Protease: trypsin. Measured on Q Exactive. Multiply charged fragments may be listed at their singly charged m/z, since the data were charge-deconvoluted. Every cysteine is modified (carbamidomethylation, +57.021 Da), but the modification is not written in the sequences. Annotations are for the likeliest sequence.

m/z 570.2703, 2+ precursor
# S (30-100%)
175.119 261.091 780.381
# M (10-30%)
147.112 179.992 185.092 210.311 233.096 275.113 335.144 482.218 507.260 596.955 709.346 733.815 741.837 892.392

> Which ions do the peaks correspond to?
ion	m/z
y1 +R	175.119
y3 +FC	482.218
y5 +NL	709.346
y6 +A	780.381
b2 +EM	261.091
a2	233.096

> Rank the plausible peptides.
* EMVANLFCR (99%)

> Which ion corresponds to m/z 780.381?
m/z 780.381 is labelled y6, which refers to the last 6 residues (ANLFCR), charge 1+.